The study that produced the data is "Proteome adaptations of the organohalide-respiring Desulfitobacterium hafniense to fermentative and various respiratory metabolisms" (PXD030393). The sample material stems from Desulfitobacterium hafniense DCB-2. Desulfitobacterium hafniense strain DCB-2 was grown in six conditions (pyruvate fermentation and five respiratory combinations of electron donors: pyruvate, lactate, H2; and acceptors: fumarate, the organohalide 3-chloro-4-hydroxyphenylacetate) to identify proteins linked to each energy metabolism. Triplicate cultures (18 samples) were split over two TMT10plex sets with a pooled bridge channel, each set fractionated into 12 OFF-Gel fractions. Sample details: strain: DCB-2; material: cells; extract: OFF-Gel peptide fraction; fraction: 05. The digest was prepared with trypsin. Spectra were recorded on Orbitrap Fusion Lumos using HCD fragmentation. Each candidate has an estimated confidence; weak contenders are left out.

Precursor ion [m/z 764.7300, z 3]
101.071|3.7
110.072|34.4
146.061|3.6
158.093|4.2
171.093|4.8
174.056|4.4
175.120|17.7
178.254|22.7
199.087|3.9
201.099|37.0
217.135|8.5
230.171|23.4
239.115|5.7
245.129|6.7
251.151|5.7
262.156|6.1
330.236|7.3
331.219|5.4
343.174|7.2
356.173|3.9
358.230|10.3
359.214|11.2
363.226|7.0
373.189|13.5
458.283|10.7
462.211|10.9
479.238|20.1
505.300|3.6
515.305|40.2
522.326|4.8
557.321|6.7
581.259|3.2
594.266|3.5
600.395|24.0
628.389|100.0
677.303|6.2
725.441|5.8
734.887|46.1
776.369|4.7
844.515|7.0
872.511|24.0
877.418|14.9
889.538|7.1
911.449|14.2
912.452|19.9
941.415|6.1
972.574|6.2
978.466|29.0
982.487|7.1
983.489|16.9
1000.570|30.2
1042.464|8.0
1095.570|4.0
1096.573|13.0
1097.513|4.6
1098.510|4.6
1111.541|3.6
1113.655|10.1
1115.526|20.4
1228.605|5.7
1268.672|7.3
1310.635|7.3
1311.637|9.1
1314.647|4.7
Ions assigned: 101.071 [imm(Q)] | 110.072 [imm(H)] | 158.093 [y1-NH3] | 175.120 [y1] | 217.135 [int. PF-CO] | 230.171 [intact tag] | 239.115 [int. HT] | 245.129 [int. PF] | 251.151 [int. IH] | 331.219 [a1] | 359.214 [b1] | 373.189 [int. PFQ] | 458.283 [b2] | 462.211 [y3-NH3] | 479.238 [y3] | 515.305 [b3] | 581.259 [y9-H2O++] | 594.266 [y4] | 600.395 [a4] | 628.389 [b4] | 677.303 [y5-CH4SO] | 725.441 [b5] | 776.369 [y6-CH4SO] | 844.515 [a6] | 872.511 [b6] | 877.418 [y7-CH4SO] | 941.415 [y7] | 972.574 [a7] | 978.466 [y8-CH4SO] | 1000.570 [b7] | 1042.464 [y8] | 1113.655 [b8] | 1115.526 [y9-CH4SO] | 1228.605 [y10-CH4SO]
Possible peptides:
  (+229.16)-EVGLPFQIHTTVM(+15.99)DW(+3.99)NR [highly likely]
Modified residues: a TMT 6/10/11-plex tag on the N-terminus, oxidation on M13 and oxidation to kynurenine on W15
Molecular formula: C99[13C]4H159N26[15N]O30S
Precursor error: +4.8 ppm
Share of listed intensity explained: 64%
Protein's organism: Desulfitobacterium hafniense
Stretches of unproven order: T11-M13, W15-N16